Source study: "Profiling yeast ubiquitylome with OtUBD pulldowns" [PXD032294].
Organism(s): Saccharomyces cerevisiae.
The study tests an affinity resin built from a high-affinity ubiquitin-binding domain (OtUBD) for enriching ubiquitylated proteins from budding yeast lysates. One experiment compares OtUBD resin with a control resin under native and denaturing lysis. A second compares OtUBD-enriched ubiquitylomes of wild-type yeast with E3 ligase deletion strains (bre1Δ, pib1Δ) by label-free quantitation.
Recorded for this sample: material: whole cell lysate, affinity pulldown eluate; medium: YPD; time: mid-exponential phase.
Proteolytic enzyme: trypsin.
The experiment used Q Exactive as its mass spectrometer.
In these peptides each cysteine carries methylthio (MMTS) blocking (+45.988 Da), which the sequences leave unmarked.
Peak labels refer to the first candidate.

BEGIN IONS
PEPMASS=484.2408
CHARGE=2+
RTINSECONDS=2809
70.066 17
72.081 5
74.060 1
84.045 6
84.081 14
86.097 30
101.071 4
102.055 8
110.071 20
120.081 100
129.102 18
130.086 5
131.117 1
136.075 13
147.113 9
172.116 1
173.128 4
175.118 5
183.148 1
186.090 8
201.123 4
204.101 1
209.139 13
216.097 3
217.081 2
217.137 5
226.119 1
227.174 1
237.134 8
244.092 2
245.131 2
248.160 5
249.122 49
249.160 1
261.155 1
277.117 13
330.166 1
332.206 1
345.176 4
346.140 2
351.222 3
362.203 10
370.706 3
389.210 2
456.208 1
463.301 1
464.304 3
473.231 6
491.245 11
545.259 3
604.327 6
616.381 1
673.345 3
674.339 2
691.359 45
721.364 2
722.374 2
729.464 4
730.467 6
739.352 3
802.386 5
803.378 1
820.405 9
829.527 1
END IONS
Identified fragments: imm F (120.081), a(2) (249.122), y(6) (691.359), imm L/I (86.097), y(1)-18 (129.102), imm K-17 (84.081), b(2) (277.117), y(4) (491.245), y(3) (362.203), y(1) (147.113), y(7) (820.405), imm E (102.055), y(4)-18 (473.231), imm E-18 (84.045), y(5) (604.327), y(2) (248.160), y(1)-17 (130.086), y(7)-18 (802.386), internal SL-28 (173.128), internal SL (201.123), y(3)-17 (345.176), y(6)-18 (673.345), internal NT (216.097), y(6)-17 (674.339), b(3)-18 (346.140), internal ES (217.081), internal EN (244.092), imm T (74.060), internal ESL (330.166), y(7)-17 (803.378)
Sequences that fit:
1) FESLENTK (confidence 0.99)
Chemical formula: C42H66N10O16; Error: +1.3 ppm; Share of listed intensity explained: 72%; Source protein: NET1-associated nuclear protein 1 (NAN1, Q02931); Protein positions: 641-648; Organism: Saccharomyces cerevisiae; Precursor neutral mass: 966.467 Da; Residues whose order the peaks leave open: none